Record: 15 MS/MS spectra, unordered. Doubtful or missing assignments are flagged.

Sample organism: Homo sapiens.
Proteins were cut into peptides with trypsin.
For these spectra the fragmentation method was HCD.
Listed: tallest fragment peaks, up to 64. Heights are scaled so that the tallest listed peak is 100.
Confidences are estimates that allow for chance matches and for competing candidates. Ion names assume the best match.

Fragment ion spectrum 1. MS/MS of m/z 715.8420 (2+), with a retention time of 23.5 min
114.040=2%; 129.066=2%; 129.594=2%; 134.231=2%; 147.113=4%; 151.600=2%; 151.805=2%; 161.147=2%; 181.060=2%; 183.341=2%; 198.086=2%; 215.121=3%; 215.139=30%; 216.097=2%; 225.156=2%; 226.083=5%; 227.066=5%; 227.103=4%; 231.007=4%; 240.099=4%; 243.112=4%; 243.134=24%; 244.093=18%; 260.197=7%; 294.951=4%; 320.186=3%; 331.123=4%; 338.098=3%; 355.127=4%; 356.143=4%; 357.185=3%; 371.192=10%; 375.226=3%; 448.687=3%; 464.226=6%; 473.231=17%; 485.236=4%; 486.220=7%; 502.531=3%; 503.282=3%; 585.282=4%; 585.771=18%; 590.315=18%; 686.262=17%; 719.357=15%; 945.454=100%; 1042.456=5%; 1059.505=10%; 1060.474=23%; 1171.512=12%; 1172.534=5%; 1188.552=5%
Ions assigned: 147.113 -> y1 +K, 260.197 -> y2 +I, 375.226 -> y3 +D, 503.282 -> y4 +Q, 590.315 -> y5 +S, 719.357 -> y6 +E, 945.454 -> y8 +PE, 473.231 -> y8++, 1060.474 -> y9 +N[Deamidated], 243.134 -> b2 +LE, 371.192 -> b3 +Q, 486.220 -> b4 +N[Deamidated], 464.226 -> y8-H2O++, 1171.512 -> y10-NH3, 585.771 -> y10-H2O++, 215.139 -> a2, 198.086 -> int. SQ-H2O, 216.097 -> int. SQ, 227.103 -> int. PE, 244.093 -> int. QN[Deamidated], 331.123 -> int. SQD, 356.143 -> int. PEE, 686.262 -> int. PEESQD
Putative peptide: LEQN[Deamidated]PEESQDIK
Match probability: 90%
Also possible: n/a
Theoretical neutral mass: 1429.6573 Da; Share of listed intensity explained: 78%

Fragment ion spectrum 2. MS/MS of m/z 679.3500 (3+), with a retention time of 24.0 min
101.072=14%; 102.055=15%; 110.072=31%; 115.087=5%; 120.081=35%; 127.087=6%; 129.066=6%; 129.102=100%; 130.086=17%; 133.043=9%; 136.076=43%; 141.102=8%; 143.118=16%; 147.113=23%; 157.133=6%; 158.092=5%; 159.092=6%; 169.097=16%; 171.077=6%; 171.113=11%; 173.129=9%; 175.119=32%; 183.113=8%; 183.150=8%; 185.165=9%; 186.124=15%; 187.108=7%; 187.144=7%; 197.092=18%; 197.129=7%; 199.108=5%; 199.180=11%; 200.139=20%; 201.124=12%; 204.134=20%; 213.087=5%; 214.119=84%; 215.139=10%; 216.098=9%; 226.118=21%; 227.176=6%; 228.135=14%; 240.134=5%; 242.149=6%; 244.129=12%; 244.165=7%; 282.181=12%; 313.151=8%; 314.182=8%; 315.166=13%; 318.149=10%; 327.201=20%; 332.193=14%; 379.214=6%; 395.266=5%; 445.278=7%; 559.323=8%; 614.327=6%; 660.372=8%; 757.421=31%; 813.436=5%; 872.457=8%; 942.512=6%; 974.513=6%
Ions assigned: 147.113 -> y1 +K, 204.134 -> y2 +G, 332.193 -> y3 +Q, 445.278 -> y4 +I, 559.323 -> y5 +N, 660.372 -> y6 +T, 757.421 -> y7 +P, 379.214 -> y7++, 872.457 -> y8 +D, 214.119 -> b2 +VN, 327.201 -> b3 +I, 129.102 -> y1-H2O, 130.086 -> y1-NH3, 187.108 -> y2-NH3, 314.182 -> y3-H2O, 315.166 -> y3-NH3, 197.092 -> b2-NH3, 186.124 -> a2, 313.151 -> int. PTN, 101.072 -> Imm-Q, 102.055 -> Imm-E, 136.076 -> Imm-Y
Putative peptide: VNILTDKSYEDPTNIQGK as its M+1 isotope
Match probability: 90%
Also possible: n/a
Theoretical neutral mass: 2034.0269 Da; Share of listed intensity explained: 52%

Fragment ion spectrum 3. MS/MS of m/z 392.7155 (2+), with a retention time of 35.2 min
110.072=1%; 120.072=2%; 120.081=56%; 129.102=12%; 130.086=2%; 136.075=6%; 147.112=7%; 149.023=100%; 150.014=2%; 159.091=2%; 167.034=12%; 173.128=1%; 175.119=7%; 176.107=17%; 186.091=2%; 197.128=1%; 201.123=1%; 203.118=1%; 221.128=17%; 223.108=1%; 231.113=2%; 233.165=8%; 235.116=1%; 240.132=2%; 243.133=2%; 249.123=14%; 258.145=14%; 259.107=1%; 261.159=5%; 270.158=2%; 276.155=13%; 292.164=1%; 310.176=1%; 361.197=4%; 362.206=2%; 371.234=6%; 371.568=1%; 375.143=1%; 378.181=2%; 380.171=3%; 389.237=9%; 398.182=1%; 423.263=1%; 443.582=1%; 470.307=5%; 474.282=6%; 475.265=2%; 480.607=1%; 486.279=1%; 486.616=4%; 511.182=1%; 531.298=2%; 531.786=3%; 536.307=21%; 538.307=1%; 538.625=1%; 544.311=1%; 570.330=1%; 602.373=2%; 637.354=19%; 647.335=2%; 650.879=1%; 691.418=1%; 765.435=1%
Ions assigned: 147.112 -> y1 +K, 276.155 -> y2 +E, 389.237 -> y3 +I, 536.307 -> y4 +F, 637.354 -> y5 +T, 249.123 -> b2 +FT, 129.102 -> y1-H2O, 130.086 -> y1-NH3, 258.145 -> y2-H2O, 310.176 -> y5-H2O++, 231.113 -> b2-H2O, 378.181 -> b3-H2O, 221.128 -> a2, 233.165 -> int. FI-CO, 243.133 -> int. IE, 261.159 -> int. FI, 362.206 -> int. TFI, 120.081 -> Imm-F
Putative peptide: FTFIEK
Match probability: 99%
Also possible: n/a
Theoretical neutral mass: 783.4167 Da; Share of listed intensity explained: 48%

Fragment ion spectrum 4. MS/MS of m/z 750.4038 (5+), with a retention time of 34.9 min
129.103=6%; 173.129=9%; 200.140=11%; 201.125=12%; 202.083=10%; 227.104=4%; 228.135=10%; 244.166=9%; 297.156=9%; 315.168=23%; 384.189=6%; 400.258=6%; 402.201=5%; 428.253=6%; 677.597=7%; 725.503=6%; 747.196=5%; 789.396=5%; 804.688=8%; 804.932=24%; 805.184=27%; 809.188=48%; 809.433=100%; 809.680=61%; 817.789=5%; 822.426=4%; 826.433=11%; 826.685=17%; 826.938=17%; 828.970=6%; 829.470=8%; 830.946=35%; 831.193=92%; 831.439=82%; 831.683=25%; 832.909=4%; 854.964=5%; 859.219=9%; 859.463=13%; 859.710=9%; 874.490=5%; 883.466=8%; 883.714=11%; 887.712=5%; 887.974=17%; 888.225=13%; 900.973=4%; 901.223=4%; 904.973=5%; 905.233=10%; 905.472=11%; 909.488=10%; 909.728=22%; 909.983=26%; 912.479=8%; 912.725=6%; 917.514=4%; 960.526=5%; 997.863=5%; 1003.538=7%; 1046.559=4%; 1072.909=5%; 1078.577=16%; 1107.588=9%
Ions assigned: 244.166 -> y2 +PK, 725.503 -> y6, 828.970 -> y15++, 817.789 -> y21+++, 874.490 -> y23+++ +GL, 1078.577 -> y28+++, 1107.588 -> y29+++ +S, 201.125 -> b2 +IS, 315.168 -> b3 +N, 428.253 -> b4 +L, 129.103 -> y1-H2O, 297.156 -> b3-H2O, 173.129 -> a2, 400.258 -> a4, 829.470 -> y15++ 13C
Putative peptide: ISNLSPEEEQGLWKQSHKSSATIQNETPKKKPK
Match probability: 90%
Also possible: n/a
Theoretical neutral mass: 3746.9592 Da; Share of listed intensity explained: 14%

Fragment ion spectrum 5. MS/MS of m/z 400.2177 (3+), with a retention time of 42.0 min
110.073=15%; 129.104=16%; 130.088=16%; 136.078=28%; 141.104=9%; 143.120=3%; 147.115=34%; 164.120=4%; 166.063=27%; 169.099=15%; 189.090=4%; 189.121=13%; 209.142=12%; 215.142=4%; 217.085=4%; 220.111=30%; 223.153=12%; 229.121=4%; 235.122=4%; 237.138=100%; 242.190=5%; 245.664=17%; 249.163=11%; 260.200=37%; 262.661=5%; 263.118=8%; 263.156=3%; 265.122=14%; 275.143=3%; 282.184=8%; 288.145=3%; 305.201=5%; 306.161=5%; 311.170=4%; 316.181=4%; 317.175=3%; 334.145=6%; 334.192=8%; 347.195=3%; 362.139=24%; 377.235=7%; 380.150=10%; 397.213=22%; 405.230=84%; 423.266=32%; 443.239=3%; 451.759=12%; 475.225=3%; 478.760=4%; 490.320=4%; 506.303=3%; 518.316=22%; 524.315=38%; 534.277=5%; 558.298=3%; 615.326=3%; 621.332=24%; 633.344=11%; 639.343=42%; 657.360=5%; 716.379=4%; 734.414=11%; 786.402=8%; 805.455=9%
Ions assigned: 147.115 -> y1 +K, 260.200 -> y2 +I, 423.266 -> y3 +Y, 524.315 -> y4 +T, 262.661 -> y4++, 639.343 -> y5 +D, 129.104 -> y1-H2O, 130.088 -> y1-NH3, 242.190 -> y2-H2O, 506.303 -> y4-H2O, 621.332 -> y5-H2O, 311.170 -> y5-H2O++, 734.414 -> y6-H2O, 805.455 -> y7-H2O, 451.759 -> y8-H2O++, 282.184 -> int. PAL, 306.161 -> int. HPA, 362.139 -> int. DTY-H2O, 380.150 -> int. DTY, 397.213 -> int. PALD, 110.073 -> Imm-H, 136.078 -> Imm-Y
Putative peptide: [Acetyl]-VHPALDTYIK
Match probability: 90%
Also possible: n/a
Theoretical neutral mass: 1197.6394 Da; Share of listed intensity explained: 44%

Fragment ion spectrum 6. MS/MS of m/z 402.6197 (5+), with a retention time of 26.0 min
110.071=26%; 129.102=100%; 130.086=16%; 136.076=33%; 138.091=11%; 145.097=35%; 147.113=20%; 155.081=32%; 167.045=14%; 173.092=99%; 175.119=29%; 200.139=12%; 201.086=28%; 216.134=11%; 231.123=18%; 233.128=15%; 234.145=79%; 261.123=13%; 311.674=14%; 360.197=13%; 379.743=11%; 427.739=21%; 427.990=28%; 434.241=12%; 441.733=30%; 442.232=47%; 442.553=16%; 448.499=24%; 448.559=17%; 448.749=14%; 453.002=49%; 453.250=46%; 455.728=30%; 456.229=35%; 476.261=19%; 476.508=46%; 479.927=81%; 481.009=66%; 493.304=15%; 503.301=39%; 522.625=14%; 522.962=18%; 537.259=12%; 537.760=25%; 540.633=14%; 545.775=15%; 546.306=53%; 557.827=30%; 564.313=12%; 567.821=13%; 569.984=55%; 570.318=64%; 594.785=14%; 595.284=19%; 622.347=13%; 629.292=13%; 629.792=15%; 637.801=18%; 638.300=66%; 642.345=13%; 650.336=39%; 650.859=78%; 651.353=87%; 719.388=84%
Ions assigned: 175.119 -> y1 +R, 379.743 -> y5++, 493.304 -> y7++ +QV, 557.827 -> y8++ +E, 622.347 -> y9++ +E, 650.859 -> y10++ +G, 434.241 -> y10+++, 719.388 -> y11++ +H, 479.927 -> y11+++, 522.625 -> y12+++ +K, 546.306 -> y13+++ +A, 569.984 -> y14+++ +A, 201.086 -> b2 +AE, 642.345 -> y10-NH3++, 173.092 -> a2, 110.071 -> Imm-H, 522.962 -> y12+++ 13C, 570.318 -> y14+++ 13C
Putative peptide: AETAAKHGEEQVKIWRR
Match probability: 99%
Also possible: n/a
Theoretical neutral mass: 2008.0603 Da; Share of listed intensity explained: 35%

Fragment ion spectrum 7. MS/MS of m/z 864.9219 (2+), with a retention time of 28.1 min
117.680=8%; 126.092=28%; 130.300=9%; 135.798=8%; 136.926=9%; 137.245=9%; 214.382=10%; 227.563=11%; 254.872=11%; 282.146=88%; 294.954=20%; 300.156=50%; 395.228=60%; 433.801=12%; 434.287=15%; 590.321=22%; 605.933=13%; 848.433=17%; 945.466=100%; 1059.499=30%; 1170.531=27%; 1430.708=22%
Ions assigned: 590.321 -> y5, 945.466 -> y8 +PEE, 1059.499 -> y9 +N, 300.156 -> b2 +[Acetyl]-EK, 1170.531 -> y10-NH3, 282.146 -> b2-H2O, 395.228 -> b3-H2O
Putative peptide: [Acetyl]-EKLEQNPEESQDIK
Match probability: 90%
Also possible: n/a
Theoretical neutral mass: 1727.8214 Da; Share of listed intensity explained: 65%

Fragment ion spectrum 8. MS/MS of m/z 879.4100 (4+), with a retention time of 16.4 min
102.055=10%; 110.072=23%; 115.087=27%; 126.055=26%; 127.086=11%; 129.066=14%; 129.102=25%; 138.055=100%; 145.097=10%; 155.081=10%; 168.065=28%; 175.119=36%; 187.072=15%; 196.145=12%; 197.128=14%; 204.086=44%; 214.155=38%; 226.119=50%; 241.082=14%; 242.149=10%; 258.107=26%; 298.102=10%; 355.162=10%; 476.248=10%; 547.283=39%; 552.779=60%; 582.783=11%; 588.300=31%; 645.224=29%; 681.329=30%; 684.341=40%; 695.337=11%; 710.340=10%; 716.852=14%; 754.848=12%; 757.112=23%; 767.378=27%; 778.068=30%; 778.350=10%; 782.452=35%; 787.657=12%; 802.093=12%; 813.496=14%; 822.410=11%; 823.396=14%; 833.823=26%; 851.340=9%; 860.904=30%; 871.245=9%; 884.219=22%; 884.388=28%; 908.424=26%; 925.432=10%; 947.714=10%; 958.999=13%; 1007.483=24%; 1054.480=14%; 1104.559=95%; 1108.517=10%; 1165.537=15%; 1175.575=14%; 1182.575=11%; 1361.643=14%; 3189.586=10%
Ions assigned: 175.119 -> y1 +R, 476.248 -> y4 +ATE, 547.283 -> y5 +A, 684.341 -> y6 +H, 908.424 -> y8 +SH, 1007.483 -> y9 +V, 1104.559 -> y10 +P, 552.779 -> y10++, 1175.575 -> y11 +A, 588.300 -> y11++, 1361.643 -> y13 +GE, 681.329 -> y13++, 716.852 -> y14++ +A, 767.378 -> y15++ +T, 242.149 -> b2 +QI, 1182.575 -> b11, 823.396 -> y16-NH3++, 1108.517 -> b10-NH3, 1165.537 -> b11-NH3, 582.783 -> b11-H2O++, 695.337 -> b13-H2O++, 214.155 -> a2, 127.086 -> int. GP-CO, 129.066 -> int. AG, 155.081 -> int. GP, 187.072 -> int. EG, 197.128 -> int. PV, 226.119 -> int. PQ, 258.107 -> int. QE, 355.162 -> int. PQE, 102.055 -> Imm-E, 110.072 -> Imm-H
Putative peptide: QIAERPAEETGPQEEEGETAGEAPVSHHAATER as its M+1 isotope
Match probability: 90%
Also possible: n/a
Theoretical neutral mass: 3512.6040 Da; Share of listed intensity explained: 53%

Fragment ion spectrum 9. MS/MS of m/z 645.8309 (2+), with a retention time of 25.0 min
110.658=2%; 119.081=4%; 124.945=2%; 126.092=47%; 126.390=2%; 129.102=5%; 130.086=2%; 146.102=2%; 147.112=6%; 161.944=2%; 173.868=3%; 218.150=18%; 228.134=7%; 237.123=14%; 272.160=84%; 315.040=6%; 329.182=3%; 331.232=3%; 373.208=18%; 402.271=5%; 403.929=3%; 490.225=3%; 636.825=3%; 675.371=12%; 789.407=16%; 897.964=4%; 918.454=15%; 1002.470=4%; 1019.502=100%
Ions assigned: 147.112 -> y1 +K, 218.150 -> y2 +A, 331.232 -> y3 +L, 402.271 -> y4 +A, 675.371 -> y7 +SGE, 789.407 -> y8 +N, 918.454 -> y9 +E, 1019.502 -> y10 +T, 272.160 -> b2 +[Acetyl]-TK, 373.208 -> b3 +T, 129.102 -> y1-H2O, 130.086 -> y1-NH3, 329.182 -> y7-H2O++, 1002.470 -> y10-NH3, 636.825 -> precursor-H2O++
Putative peptide: [Acetyl]-TKTENSGEALAK
Match probability: 98%
Also possible: n/a
Theoretical neutral mass: 1289.6463 Da; Share of listed intensity explained: 74%

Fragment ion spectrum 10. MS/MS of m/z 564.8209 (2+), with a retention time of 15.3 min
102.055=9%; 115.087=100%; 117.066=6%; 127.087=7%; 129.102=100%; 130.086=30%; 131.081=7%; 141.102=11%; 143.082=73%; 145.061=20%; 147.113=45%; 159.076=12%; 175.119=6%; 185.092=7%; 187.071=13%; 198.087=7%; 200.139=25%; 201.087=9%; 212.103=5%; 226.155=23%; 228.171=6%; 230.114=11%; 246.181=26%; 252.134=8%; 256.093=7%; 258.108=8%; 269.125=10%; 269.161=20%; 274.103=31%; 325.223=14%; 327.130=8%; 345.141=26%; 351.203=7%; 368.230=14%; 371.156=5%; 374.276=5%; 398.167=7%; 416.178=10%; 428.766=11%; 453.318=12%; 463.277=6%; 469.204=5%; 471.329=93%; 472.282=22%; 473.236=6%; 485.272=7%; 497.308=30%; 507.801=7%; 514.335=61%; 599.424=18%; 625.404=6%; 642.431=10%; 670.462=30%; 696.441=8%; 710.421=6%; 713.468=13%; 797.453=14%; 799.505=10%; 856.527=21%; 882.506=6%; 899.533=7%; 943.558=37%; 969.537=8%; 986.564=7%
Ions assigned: 147.113 -> y1 +K, 246.181 -> y2 +V, 374.276 -> y3 +K, 471.329 -> y4 +P, 599.424 -> y5 +K, 670.462 -> y6 +A, 799.505 -> y7 +E, 856.527 -> y8 +G, 428.766 -> y8++, 943.558 -> y9 +S, 472.282 -> y9++, 507.801 -> y10++ +A, 129.102 -> y1-H2O, 130.086 -> y1-NH3, 228.171 -> y2-H2O, 453.318 -> y4-H2O, 463.277 -> y9-H2O++, 256.093 -> int. SGE-H2O, 258.108 -> int. GEA, 274.103 -> int. SGE, 325.223 -> int. PKV, 345.141 -> int. ASGE, 102.055 -> Imm-E
Putative peptide: [Carbamyl]-AASGEAKPKVK
Match probability: 98%
Also possible: n/a
Theoretical neutral mass: 1127.6299 Da; Share of listed intensity explained: 48%

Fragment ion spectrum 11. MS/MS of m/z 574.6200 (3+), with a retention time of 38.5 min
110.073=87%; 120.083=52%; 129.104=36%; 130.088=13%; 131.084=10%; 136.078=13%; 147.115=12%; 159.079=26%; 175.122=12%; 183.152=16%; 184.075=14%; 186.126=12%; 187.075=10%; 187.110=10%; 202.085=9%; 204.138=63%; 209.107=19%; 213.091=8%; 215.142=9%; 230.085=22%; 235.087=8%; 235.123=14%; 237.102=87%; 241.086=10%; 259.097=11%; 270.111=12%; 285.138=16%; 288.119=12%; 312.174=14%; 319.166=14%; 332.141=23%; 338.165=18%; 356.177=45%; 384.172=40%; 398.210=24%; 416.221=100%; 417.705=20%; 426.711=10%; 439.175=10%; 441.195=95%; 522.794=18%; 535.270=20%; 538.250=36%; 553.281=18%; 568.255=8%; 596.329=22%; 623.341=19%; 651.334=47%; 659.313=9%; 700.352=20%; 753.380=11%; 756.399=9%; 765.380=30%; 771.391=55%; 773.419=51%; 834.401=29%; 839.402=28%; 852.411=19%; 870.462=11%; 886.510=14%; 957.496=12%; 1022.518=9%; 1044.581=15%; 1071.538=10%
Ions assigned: 147.115 -> y1 +K, 204.138 -> y2 +G, 319.166 -> y3 +D, 416.221 -> y4 +P, 553.281 -> y5 +H, 700.352 -> y6 +F, 771.391 -> y7 +A, 870.462 -> y8 +V, 957.496 -> y9 +S, 1071.538 -> y10 +N, 237.102 -> b2 +[Acetyl]-GH, 384.172 -> b3 +F, 441.195 -> b4 +G, 538.250 -> b5 +P, 651.334 -> b6 +I, 765.380 -> b7 +N, 852.411 -> b8 +S, 426.711 -> b8++, 1022.518 -> b10 +VA, 129.104 -> y1-H2O, 130.088 -> y1-NH3, 186.126 -> y2-H2O, 187.110 -> y2-NH3, 398.210 -> y4-H2O, 535.270 -> y5-H2O, 753.380 -> y7-H2O, 834.401 -> b8-H2O, 417.705 -> b8-H2O++, 209.107 -> a2, 356.177 -> a3, 623.341 -> a6, 184.075 -> int. NS-H2O, 202.085 -> int. NS, 213.091 -> int. PD, 235.123 -> int. HP, 270.111 -> int. PDG, 285.138 -> int. HF, 110.073 -> Imm-H, 120.083 -> Imm-F
Putative peptide: [Acetyl]-GHFGPINSVAFHPDGK
Match probability: 99%
Also possible: n/a
Theoretical neutral mass: 1720.8322 Da; Share of listed intensity explained: 74%

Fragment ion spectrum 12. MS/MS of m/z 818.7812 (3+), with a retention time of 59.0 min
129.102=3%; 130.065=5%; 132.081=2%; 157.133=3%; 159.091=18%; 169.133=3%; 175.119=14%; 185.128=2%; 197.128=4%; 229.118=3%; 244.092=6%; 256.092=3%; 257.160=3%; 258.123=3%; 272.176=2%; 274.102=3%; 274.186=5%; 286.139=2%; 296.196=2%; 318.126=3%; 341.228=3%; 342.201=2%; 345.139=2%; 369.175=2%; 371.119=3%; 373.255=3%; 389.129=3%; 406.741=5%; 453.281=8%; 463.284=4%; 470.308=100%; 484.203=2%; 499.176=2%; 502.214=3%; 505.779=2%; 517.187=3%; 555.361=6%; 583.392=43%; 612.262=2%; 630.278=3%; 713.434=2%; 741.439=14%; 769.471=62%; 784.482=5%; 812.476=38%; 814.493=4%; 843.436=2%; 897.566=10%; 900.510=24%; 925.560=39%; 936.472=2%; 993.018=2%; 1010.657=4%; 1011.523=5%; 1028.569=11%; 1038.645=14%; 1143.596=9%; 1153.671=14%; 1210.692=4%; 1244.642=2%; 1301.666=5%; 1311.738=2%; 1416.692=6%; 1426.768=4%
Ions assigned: 175.119 -> y1 +R, 274.186 -> y2 +V, 373.255 -> y3 +V, 470.308 -> y4 +P, 583.392 -> y5 +L, 769.471 -> y6 +W, 900.510 -> y7 +M, 1028.569 -> y8 +Q, 1143.596 -> y9 +D, 1244.642 -> y10 +T, 1301.666 -> y11 +G, 1416.692 -> y12 +D, 185.128 -> b2 +AI, 341.228 -> b3 +R, 555.361 -> b5 +TL, 741.439 -> b6 +W, 812.476 -> b7 +A, 406.741 -> b7++, 925.560 -> b8 +I, 463.284 -> b8++, 1038.645 -> b9 +L, 1153.671 -> b10 +D, 1210.692 -> b11 +G, 1311.738 -> b12 +T, 1426.768 -> b13 +D, 843.436 -> b15++ +QM, 936.472 -> b16++ +W, 993.018 -> b17++ +L, 257.160 -> y2-NH3, 453.281 -> y4-NH3, 157.133 -> a2, 784.482 -> a7, 897.566 -> a8, 169.133 -> int. PV-CO, 197.128 -> int. PV, 229.118 -> int. LD, 244.092 -> int. DQ, 256.092 -> int. DGT-H2O, 258.123 -> int. WA, 274.102 -> int. DGT, 286.139 -> int. LDG, 296.196 -> int. PVV, 318.126 -> int. MW, 342.201 -> int. ILD, 345.139 -> int. TDQ, 389.129 -> int. DGTD, 159.091 -> Imm-W
Putative peptide: AIRTLWAILDGTDQMWLPVVR
Match probability: 99%
Also possible: n/a
Theoretical neutral mass: 2453.3253 Da; Share of listed intensity explained: 91%

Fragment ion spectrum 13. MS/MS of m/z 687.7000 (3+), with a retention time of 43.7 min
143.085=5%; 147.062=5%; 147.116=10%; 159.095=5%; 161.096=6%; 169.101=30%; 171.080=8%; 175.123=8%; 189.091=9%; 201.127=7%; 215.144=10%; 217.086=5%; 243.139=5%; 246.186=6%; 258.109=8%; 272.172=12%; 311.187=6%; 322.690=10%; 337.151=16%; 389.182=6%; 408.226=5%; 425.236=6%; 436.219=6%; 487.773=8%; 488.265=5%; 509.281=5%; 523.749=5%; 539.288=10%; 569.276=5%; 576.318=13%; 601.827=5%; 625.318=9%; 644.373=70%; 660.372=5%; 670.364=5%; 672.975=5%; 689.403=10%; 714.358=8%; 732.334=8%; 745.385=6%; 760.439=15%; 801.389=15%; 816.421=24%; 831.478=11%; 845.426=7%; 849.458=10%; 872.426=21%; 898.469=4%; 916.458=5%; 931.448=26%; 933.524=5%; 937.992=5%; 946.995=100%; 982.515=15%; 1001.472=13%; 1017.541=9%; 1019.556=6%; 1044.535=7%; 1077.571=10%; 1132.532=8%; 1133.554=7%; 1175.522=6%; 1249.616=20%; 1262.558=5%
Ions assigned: 644.373 -> y6, 322.690 -> y6++, 816.421 -> y8 +GD, 931.448 -> y9 +D, 1044.535 -> y10 +L, 898.469 -> y18++, 946.995 -> y19++ +P, 982.515 -> y20++ +A, 1017.541 -> b11, 509.281 -> b11++, 937.992 -> y19-H2O++
Putative peptide: PAPGRPPSVSALDGDPASLTR
Match probability: 90%
Also possible: n/a
Theoretical neutral mass: 2060.0651 Da; Share of listed intensity explained: 38%

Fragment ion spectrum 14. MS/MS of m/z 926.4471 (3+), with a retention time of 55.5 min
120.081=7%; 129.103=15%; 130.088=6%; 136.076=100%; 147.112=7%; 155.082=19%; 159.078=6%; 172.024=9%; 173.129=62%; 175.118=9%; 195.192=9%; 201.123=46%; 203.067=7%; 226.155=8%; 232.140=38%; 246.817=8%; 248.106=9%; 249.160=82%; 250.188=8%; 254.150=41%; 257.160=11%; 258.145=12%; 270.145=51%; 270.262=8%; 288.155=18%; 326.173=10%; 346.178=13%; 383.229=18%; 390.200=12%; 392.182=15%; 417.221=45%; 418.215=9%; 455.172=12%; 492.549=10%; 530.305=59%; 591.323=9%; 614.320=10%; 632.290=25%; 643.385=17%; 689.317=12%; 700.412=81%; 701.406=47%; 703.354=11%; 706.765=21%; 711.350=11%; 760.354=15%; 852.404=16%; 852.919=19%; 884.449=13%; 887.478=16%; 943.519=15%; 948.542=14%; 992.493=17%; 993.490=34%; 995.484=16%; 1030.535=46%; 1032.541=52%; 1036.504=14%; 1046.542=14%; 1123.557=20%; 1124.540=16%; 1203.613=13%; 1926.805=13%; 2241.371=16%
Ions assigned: 175.118 -> y1 +R, 232.140 -> y2 +G, 346.178 -> y3 +N, 417.221 -> y4 +A, 530.305 -> y5 +L, 643.385 -> y6 +L, 700.412 -> y7 +G, 943.519 -> y9 +GW, 1030.535 -> y10 +S, 201.123 -> b2 +SI, 288.155 -> b3 +S, 1036.504 -> y20-H2O++, 270.145 -> b3-H2O, 383.229 -> b4-H2O, 173.129 -> a2
Putative peptide: SISIASQ[Deamidated]C[Carbamidomethyl]PTAGNSC[Carbamidomethyl]LVSGWGLLANGR
Match probability: 40%
Also possible: SISIASQC[Carbamidomethyl]PTAGN[Deamidated]SC[Carbamidomethyl]LVSGWGLLANGR (40%); SISIASQC[Carbamidomethyl]PTAGNSC[Carbamidomethyl]LVSGWGLLANGR as its M+1 isotope (5%)

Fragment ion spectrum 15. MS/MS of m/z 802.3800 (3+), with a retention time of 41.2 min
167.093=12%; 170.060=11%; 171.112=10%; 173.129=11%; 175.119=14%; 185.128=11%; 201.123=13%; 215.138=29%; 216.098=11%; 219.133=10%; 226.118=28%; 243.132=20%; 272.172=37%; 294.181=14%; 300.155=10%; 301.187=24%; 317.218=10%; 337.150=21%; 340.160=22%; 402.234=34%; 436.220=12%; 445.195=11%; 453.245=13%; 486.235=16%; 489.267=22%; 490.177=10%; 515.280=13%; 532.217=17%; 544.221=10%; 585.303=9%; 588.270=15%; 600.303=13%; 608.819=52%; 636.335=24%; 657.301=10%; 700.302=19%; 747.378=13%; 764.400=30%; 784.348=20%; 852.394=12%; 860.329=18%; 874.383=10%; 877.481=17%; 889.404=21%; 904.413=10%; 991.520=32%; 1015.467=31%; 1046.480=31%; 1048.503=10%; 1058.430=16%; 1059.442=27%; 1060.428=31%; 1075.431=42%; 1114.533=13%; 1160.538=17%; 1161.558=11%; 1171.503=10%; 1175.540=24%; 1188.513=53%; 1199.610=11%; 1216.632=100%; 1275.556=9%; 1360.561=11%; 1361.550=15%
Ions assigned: 402.234 -> y4, 489.267 -> y5 +S, 636.335 -> y6 +F, 764.400 -> y7 +Q, 877.481 -> y8 +I, 991.520 -> y9 +N, 1216.632 -> y11 +PQ, 608.819 -> y11++, 532.217 -> b4, 700.302 -> b6 +PA, 1075.431 -> b9 +C[Carbamidomethyl]SQ, 1188.513 -> b10 +L, 201.123 -> y2-NH3, 1199.610 -> y11-NH3, 600.303 -> y11-NH3++, 216.098 -> int. SQ, 226.118 -> int. PQ, 340.160 -> int. PQN, 453.245 -> int. LPQN, 544.221 -> int. PAC[Carbamidomethyl]SQ, 657.301 -> int. PAC[Carbamidomethyl]SQL
Putative peptide: KENC[Carbamidomethyl]PAC[Carbamidomethyl]SQLPQNIQFSPSAK as its M+1 isotope
Match probability: 90%
Also possible: n/a
Theoretical neutral mass: 2403.1311 Da; Share of listed intensity explained: 45%